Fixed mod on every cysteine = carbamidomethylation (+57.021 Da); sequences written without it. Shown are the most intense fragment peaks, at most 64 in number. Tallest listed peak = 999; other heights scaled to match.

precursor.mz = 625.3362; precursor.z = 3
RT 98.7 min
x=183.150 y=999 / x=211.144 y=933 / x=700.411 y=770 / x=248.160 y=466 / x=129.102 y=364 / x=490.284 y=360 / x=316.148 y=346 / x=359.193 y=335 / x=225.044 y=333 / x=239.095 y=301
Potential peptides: {"LSDALGAGSMTGLPIIETK": 0.60}
Neutral mass: 1872.987 Da
Matched peaks: 183.150 int(LP-CO), 211.144 int(LP), 700.411 y6, 248.160 y2, 129.102 y1-H2O, 490.284 y4, 316.148 b3, 359.193 y3-H2O

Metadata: The sample comes from Microbacterium sp. LEw-1055. Proteins separated by SDS-PAGE, bands sliced and digested with trypsin; peptides analysed by nanoLC-MS/MS on a Q Exactive HF with a 180-min gradient. Recorded for this sample: strain: Viu22. The protease used was trypsin. Instrument = Q Exactive HF.